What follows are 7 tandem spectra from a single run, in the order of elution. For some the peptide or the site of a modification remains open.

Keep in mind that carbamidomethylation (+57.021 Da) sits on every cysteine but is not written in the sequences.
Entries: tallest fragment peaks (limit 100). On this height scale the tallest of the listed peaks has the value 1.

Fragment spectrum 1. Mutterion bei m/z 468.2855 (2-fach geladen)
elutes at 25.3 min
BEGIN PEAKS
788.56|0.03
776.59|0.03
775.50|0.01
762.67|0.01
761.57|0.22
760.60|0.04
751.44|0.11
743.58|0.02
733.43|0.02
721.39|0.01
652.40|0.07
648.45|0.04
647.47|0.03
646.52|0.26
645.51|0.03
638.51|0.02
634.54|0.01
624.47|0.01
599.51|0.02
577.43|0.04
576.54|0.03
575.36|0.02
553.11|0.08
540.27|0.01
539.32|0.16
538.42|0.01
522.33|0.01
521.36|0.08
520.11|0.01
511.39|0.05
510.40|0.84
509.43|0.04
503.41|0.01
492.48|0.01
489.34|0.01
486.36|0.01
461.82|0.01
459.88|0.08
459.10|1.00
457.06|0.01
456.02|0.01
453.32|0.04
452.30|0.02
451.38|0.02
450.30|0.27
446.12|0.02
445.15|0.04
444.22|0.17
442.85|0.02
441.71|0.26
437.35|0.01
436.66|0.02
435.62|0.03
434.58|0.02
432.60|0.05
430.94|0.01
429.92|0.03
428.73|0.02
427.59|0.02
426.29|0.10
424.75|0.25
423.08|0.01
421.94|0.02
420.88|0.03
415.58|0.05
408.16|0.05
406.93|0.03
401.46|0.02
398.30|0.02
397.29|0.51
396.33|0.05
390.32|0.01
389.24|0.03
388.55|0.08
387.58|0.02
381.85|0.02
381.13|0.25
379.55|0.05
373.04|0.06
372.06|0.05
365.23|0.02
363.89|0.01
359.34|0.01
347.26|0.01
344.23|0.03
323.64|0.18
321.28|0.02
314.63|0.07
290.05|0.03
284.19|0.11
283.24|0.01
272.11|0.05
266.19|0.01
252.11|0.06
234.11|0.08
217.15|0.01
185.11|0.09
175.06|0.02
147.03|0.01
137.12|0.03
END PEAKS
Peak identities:
185.11 → y1+
284.19 → y2+
397.29 → y3+
510.40 → y4+
646.52 → y5+
323.64 → y5++
761.57 → y6+
424.75 → y7++
175.06 → b2+
290.05 → b3+
426.29 → b4+
539.32 → b5+
652.40 → b6+
751.44 → b7+
272.11 → b3-H2O+
408.16 → b4-H2O+
521.36 → b5-H2O+
733.43 → b7-H2O+
459.10 → parent-H2O++
398.30 → y3+ 13C
540.27 → b5+ 13C
647.47 → y5+ 13C
762.67 → y6+ 13C
Matches:
1. SSDK[Label:13C(6)15N(2)]LIVR[Label:13C(6)15N(4)] - 99%

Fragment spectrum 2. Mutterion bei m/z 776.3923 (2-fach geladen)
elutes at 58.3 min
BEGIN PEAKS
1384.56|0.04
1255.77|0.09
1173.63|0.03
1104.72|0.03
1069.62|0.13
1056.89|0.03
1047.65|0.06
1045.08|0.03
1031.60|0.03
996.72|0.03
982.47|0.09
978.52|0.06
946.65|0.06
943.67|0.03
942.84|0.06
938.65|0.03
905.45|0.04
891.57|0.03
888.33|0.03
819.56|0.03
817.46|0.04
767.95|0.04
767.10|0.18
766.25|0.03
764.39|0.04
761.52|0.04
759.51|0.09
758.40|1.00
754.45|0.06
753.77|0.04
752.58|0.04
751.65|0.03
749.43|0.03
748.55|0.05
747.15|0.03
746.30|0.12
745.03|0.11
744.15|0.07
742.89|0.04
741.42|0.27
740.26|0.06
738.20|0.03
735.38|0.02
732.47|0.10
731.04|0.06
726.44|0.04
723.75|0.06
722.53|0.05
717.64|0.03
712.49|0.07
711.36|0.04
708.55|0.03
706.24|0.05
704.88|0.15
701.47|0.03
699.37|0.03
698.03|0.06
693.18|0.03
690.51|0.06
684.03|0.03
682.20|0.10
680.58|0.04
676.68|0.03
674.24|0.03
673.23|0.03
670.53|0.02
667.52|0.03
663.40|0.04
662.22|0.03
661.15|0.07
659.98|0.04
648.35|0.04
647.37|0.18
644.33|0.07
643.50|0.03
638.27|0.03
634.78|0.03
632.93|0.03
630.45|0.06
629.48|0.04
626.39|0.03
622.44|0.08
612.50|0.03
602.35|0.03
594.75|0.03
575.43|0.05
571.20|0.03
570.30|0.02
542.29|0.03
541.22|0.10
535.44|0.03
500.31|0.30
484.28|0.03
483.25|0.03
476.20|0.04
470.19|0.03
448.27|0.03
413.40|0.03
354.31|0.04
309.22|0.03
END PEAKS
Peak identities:
500.31 → y4+
647.37 → y5+
746.30 → y6+
817.46 → y7+
946.65 → y8+
1047.65 → y9+
1104.72 → y10+
448.27 → b4+
735.38 → b7+
905.45 → b9+
483.25 → y4-NH3+
1173.63 → y11-H2O+
888.33 → b9-NH3+
767.10 → parent-H2O++
648.35 → y5+ 13C
747.15 → y6+ 13C
Matches:
1. FVNSGTEAVM[Oxidation]TTIR[Label:13C(6)15N(4)] - 99%

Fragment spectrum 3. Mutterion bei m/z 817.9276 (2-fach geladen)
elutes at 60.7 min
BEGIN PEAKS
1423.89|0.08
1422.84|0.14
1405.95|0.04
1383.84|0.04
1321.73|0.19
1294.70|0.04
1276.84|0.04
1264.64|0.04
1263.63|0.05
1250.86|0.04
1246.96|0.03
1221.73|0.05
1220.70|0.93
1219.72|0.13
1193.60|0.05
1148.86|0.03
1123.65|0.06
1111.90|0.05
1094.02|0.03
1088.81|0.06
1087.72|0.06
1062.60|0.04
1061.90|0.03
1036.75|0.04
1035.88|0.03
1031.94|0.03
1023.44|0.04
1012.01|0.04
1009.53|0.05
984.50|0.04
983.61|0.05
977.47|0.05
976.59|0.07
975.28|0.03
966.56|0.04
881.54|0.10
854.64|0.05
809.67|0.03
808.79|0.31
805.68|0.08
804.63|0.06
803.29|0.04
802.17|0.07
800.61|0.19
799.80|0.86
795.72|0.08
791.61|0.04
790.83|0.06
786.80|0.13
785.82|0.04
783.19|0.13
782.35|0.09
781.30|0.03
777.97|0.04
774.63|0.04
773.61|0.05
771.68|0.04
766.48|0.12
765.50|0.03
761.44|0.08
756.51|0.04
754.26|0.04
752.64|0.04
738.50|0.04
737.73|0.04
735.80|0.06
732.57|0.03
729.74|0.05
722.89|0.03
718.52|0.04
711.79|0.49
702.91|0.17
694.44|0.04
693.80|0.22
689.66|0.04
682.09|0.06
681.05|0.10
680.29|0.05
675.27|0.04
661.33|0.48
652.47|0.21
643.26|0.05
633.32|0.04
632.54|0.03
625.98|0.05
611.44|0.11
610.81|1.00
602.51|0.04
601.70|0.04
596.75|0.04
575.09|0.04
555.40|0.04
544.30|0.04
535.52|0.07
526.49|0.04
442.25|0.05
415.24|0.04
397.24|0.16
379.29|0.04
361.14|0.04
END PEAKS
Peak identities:
442.25 → y4+
555.40 → y5+
652.47 → y6+
766.48 → y7+
881.54 → y8+
1009.53 → y9+
1123.65 → y10+
1220.70 → y11+
610.81 → y11++
1321.73 → y12+
661.33 → y12++
1422.84 → y13+
711.79 → y13++
415.24 → b4+
983.61 → b9+
1193.60 → b11+
1294.70 → b12+
702.91 → y13-H2O++
397.24 → b4-H2O+
966.56 → b9-NH3+
1062.60 → b10-H2O+
1276.84 → b12-H2O+
808.79 → parent-H2O++
1221.73 → y11+ 13C
Matches:
1. IVTTPNQDNPLTEGK[Label:13C(6)15N(2)] - 80%
2. IVTTPNQDNPITEGK[Label:13C(6)15N(2)] - 15%
Leucine and isoleucine cannot be told apart here.

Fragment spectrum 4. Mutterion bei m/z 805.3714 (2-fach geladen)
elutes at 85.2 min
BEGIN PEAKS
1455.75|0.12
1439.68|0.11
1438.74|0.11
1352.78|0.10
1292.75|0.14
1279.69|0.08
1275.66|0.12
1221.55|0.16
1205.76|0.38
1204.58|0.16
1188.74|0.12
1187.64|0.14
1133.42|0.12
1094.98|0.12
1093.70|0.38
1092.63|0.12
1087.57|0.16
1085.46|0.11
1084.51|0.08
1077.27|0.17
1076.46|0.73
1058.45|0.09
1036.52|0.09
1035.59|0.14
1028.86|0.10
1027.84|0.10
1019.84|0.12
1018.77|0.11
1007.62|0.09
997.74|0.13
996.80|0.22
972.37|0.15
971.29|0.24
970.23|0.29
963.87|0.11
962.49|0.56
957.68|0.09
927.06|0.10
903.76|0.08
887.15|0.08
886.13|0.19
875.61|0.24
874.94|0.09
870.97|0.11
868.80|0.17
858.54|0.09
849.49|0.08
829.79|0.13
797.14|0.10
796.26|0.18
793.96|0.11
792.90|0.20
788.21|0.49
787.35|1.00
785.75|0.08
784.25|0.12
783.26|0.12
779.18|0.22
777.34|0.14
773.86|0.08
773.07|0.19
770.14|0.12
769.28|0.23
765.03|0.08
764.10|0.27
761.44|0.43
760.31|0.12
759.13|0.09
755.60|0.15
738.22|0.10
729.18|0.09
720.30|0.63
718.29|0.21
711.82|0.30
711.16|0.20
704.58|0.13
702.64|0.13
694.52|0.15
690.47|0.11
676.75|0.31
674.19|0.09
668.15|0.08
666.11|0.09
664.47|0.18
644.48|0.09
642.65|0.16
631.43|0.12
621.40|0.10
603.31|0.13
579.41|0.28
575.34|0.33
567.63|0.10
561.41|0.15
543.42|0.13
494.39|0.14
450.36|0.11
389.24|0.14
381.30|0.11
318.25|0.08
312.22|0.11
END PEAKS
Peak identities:
318.25 → y2+
389.24 → y3+
575.34 → y4+
761.44 → y6+
875.61 → y7+
962.49 → y8+
1076.46 → y9+
1205.76 → y10+
603.31 → y10++
1352.78 → y11+
676.75 → y11++
1439.68 → y12+
720.30 → y12++
849.49 → b8+
1221.55 → b11+
1455.75 → b13+
1204.58 → b11-NH3+
1077.27 → y9+ 13C
Matches:
1. GISFENSNGEWAYK[Label:13C(6)15N(2)] - 99%

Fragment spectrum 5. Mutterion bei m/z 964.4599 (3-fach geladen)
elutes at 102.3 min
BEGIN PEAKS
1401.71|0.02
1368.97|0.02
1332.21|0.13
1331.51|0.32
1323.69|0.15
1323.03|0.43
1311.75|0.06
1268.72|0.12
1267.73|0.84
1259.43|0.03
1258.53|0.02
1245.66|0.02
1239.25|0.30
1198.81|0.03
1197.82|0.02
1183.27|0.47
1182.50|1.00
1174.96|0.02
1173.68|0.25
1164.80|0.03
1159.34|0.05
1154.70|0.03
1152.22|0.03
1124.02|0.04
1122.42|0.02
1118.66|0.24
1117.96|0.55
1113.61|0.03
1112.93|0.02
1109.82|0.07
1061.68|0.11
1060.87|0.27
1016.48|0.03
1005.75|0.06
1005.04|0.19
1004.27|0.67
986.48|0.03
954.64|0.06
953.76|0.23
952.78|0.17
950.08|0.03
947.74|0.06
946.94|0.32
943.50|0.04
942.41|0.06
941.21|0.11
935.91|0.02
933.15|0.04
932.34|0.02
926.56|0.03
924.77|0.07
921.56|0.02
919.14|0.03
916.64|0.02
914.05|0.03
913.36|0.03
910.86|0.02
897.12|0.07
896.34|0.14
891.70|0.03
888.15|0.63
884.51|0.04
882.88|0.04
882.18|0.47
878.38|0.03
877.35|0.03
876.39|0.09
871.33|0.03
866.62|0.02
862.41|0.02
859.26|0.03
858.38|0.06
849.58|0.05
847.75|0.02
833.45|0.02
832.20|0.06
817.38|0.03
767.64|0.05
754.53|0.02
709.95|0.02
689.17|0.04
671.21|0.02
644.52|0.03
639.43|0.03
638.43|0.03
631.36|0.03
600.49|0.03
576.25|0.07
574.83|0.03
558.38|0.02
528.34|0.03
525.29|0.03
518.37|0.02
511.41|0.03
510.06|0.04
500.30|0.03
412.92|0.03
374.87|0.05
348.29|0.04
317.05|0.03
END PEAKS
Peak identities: -
Matches: unknown

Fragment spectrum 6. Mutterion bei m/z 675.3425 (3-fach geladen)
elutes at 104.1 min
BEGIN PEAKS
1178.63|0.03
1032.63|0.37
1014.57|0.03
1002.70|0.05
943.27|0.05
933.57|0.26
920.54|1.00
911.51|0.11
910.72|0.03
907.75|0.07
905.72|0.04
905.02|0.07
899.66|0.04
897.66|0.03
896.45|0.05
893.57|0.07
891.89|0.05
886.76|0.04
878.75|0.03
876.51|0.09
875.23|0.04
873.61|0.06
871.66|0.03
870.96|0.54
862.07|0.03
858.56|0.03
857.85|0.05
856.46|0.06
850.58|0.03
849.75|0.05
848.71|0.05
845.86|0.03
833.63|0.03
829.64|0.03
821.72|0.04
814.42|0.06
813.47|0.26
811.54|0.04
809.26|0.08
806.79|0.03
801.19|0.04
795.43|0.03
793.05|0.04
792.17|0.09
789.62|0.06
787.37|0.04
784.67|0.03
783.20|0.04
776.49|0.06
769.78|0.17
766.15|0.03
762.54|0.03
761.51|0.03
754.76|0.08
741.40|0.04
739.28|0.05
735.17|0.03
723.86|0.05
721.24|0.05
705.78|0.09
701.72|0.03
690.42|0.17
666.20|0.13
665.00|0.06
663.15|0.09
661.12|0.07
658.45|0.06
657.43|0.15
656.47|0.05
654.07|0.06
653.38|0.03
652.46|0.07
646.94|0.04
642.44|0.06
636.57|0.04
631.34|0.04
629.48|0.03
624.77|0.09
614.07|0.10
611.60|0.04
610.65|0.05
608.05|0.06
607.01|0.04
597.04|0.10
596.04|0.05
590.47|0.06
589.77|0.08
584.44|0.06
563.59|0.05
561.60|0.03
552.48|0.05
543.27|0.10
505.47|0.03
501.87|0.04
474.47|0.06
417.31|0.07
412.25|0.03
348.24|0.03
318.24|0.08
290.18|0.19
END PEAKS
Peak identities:
290.18 → y2+
705.78 → y12++
769.78 → y14++
813.47 → y15++
870.96 → y16++
920.54 → y17++
543.27 → b6+
614.07 → y17+++ or b7+
911.51 → y17-H2O++ or b10-H2O+
Matches:
1. ALVDSGAVTDAYIQAMKDR - 90%

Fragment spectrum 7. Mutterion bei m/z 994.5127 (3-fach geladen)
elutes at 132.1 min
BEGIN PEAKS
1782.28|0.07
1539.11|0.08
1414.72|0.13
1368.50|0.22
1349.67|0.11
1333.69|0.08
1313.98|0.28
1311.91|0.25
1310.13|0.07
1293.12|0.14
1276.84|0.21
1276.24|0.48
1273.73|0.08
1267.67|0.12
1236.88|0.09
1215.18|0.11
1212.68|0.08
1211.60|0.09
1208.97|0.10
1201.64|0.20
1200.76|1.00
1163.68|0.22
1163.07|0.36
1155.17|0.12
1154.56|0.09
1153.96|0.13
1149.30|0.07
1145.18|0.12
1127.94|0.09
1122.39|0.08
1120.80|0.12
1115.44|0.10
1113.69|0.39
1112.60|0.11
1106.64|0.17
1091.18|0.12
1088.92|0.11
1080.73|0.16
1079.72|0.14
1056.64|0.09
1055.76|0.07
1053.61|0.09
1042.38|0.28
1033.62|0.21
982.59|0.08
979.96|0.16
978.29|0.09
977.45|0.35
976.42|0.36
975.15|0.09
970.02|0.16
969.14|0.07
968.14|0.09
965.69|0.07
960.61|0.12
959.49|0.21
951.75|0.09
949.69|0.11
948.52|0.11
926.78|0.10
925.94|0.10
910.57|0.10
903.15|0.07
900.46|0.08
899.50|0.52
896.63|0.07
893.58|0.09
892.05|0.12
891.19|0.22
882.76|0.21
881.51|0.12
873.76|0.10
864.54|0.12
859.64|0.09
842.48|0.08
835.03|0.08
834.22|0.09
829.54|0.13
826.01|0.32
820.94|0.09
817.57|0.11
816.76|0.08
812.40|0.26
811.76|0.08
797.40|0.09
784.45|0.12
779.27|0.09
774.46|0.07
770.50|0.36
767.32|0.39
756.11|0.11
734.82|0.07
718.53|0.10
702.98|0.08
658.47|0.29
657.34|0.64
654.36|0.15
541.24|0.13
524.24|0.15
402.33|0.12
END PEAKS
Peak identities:
657.34 → y5+
770.50 → y6+
899.50 → y7+
1113.69 → y9+
1200.76 → y10+
1313.98 → y11+
1414.72 → y12+
1120.80 → y20++
1276.24 → y23++
1311.91 → y24++
1368.50 → y25++
1079.72 → b10+
756.11 → b14++
784.45 → b15++
1042.38 → b20++
1106.64 → b21++
1163.07 → b22++
1211.60 → b23++
1293.12 → b24++
1349.67 → b25++
881.51 → y7-H2O+
842.48 → y15-H2O++
826.01 → b16-H2O++
658.47 → y5+ 13C
900.46 → y7+ 13C
1201.64 → y10+ 13C
Matches:
1. FVLAPLTHISSNDDGTISDVELPYIEK[Label:13C(6)15N(2)] - 99%

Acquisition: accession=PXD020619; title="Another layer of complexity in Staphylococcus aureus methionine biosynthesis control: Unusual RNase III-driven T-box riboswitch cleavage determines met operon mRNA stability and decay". Species sampled: Staphylococcus aureus subsp. aureus str. Newman. Enzymatic digestion was performed using trypsin. Method used for fragmentation: CID. Fragment tolerance: 0.5 m/z.